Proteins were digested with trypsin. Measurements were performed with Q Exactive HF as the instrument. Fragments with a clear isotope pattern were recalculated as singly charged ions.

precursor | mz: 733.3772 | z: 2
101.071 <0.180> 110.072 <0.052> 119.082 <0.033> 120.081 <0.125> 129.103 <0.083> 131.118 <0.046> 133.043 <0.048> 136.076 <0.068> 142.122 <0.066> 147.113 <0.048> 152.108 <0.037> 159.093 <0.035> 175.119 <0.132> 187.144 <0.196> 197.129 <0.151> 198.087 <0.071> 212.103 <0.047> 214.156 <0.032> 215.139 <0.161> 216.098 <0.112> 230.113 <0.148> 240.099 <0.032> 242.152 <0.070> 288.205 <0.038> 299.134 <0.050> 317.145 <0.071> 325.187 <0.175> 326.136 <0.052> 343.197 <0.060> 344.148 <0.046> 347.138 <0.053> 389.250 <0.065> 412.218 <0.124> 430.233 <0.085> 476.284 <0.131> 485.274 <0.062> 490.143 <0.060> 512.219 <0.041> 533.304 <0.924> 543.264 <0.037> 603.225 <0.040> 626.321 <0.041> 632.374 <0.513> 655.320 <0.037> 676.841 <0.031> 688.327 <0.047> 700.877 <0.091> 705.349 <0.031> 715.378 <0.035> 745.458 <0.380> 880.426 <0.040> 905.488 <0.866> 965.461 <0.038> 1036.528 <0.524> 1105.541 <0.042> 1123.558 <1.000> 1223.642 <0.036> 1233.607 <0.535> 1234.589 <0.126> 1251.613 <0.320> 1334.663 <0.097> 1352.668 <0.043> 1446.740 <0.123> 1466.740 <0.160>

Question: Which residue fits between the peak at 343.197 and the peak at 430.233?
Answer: Gap 87.036: serine (S), residue mass 87.032.

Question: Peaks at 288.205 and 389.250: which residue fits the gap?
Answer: gap=101.045; residue=threonine (T); residue mass=101.048

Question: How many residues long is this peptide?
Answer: Residue count: 13.

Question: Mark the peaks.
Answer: 101.071 (Imm-Q), 133.043 (Imm-C(cam)), 175.119 (y1), 187.144 (a2), 197.129 (b2-H2O), 198.087 (internal QS-H2O), 212.103 (internal TQ-H2O), 215.139 (b2), 216.098 (internal QS), 230.113 (internal TQ), 288.205 (y2), 299.134 (internal TQS-H2O), 317.145 (internal TQS), 325.187 (b3-H2O), 343.197 (b3), 347.138 (internal QSM), 389.250 (y3), 412.218 (b4-H2O), 430.233 (b4), 476.284 (y4), 533.304 (y5), 543.264 (b5-H2O), 632.374 (y6), 676.841 (y12++), 745.458 (y7), 905.488 (y8), 1036.528 (y9), 1105.541 (y10-H2O), 1123.558 (y10), 1233.607 (y11-H2O), 1234.589 (y11-NH3), 1251.613 (y11), 1334.663 (y12-H2O), 1352.668 (y12)

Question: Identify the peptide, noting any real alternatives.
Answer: LTQSMC[Carbamidomethyl]LVGSTLR
Confidence: 99%

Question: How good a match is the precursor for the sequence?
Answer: The mass error is -2.1 ppm, as the calculated m/z is 733.3787.

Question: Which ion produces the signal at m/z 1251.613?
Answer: m/z 1251.613 is assigned as y11, that is, the last 11 residues (QSMCLVGSTLR), charge 1+.

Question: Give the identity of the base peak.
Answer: Peak at m/z 1123.558, assigned y10: the last 10 residues (SMCLVGSTLR), charge 1+.